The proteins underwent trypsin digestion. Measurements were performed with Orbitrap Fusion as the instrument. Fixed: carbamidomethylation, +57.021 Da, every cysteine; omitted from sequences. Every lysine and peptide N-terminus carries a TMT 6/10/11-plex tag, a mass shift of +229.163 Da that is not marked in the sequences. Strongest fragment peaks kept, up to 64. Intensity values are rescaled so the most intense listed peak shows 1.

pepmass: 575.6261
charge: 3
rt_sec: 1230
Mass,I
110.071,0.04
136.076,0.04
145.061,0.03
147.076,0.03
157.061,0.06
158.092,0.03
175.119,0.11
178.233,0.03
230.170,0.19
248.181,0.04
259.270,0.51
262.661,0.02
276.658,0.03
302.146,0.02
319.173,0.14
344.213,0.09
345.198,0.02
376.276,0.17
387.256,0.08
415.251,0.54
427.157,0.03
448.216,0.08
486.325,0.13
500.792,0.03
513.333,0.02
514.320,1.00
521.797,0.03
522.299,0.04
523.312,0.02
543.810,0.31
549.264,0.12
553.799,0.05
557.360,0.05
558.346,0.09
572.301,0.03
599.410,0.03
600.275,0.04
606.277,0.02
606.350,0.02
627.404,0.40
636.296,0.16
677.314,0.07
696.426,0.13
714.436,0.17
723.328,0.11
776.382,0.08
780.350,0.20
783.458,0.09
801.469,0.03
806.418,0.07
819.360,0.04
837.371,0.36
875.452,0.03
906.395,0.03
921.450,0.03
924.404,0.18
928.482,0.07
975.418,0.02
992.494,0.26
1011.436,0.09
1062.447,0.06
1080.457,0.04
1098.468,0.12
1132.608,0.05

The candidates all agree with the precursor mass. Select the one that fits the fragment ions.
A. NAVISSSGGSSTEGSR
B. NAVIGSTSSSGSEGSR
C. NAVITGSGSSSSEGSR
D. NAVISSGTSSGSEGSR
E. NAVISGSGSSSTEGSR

(A)
b and y ions matched in the spectrum: 18 for A, 9 for B, 9 for C, 13 for D and 14 for E.

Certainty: 99%
Fragment matches:
mz,ion
145.061,internal SG
158.092,y1-NH3
175.119,y1
230.170,cleaved tag
302.146,y3-NH3
319.173,y3
344.213,b1
387.256,a2
415.251,b2
448.216,y4
486.325,a3
514.320,b3
549.264,y5
599.410,a4
606.277,y13++
627.404,b4
636.296,y6
696.426,b5-H2O
714.436,b5
723.328,y7
780.350,y8
783.458,b6-H2O
801.469,b6
819.360,y9-H2O
837.371,y9
906.395,y10-H2O
924.404,y10
1011.436,y11
1080.457,y12-H2O
1098.468,y12
Likely co-fragmented peptide: DTCAVVTR/2 at m/z 575.81, with b4 677.314, b5 776.382, y7 806.418, b6 875.452